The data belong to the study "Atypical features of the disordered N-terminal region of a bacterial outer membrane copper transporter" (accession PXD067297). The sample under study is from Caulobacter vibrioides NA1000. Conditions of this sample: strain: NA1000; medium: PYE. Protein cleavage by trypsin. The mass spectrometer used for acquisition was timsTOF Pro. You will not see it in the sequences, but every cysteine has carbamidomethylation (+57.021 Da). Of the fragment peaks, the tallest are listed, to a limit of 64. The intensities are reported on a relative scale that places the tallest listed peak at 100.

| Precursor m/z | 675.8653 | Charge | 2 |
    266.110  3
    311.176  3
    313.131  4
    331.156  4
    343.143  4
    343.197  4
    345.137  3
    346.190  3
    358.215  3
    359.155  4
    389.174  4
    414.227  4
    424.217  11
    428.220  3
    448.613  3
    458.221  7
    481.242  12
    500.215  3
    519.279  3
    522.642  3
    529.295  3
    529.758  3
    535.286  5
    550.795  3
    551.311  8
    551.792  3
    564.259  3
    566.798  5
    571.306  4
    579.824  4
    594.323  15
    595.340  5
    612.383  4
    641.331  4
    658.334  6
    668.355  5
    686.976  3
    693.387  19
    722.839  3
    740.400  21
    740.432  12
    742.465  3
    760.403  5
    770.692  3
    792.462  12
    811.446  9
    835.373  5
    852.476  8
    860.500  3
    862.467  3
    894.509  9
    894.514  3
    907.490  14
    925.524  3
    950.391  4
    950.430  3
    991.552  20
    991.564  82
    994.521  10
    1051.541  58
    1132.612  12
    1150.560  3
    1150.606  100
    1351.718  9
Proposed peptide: TVVGSDVVLGYGGK
Certainty: confident, 99%
Runners-up: none
Modified residues: none | Theoretical neutral mass: 1349.7191 Da | Mass error: -2.2 ppm | Cleavages seen: 9 of 13 | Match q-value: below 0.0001 | Source protein: Bifunctional protein HldE (hldE, Q9A2C5) | Taxon: Caulobacter vibrioides | Precursor neutral mass: 1349.716 Da
Peak assignments:
    266.110  3 <?>
    311.176  3 <?>
    313.131  4 <?>
    331.156  4 <?>
    343.143  4 <?>
    343.197  4 <internal VVGS>
    345.137  3 <?>
    346.190  3 <?>
    358.215  3 <?>
    359.155  4 <internal VGSD>
    389.174  4 <?>
    414.227  4 <?>
    424.217  11 <y4>
    428.220  3 <?>
    448.613  3 <?>
    458.221  7 <?>
    481.242  12 <y5>
    500.215  3 <?>
    519.279  3 <?>
    522.642  3 <?>
    529.295  3 <?>
    529.758  3 <?>
    535.286  5 <?>
    550.795  3 <?>
    551.311  8 <?>
    551.792  3 <?>
    564.259  3 <?>
    566.798  5 <y12-H2O++>
    571.306  4 <?>
    579.824  4 <?>
    594.323  15 <y6>
    595.340  5 <?>
    612.383  4 <?>
    641.331  4 <?>
    658.334  6 <b7>
    668.355  5 <?>
    686.976  3 <?>
    693.387  19 <y7>
    722.839  3 <?>
    740.400  21 <?>
    740.432  12 <?>
    742.465  3 <?>
    760.403  5 <?>
    770.692  3 <?>
    792.462  12 <y8>
    811.446  9 <?>
    835.373  5 <?>
    852.476  8 <b9-H2O>
    860.500  3 <?>
    862.467  3 <?>
    894.509  9 <?>
    894.514  3 <?>
    907.490  14 <y9>
    925.524  3 <?>
    950.391  4 <?>
    950.430  3 <?>
    991.552  20 <?>
    991.564  82 <?>
    994.521  10 <y10>
    1051.541  58 <y11>
    1132.612  12 <y12-H2O>
    1150.560  3 <?>
    1150.606  100 <y12>
    1351.718  9 <?>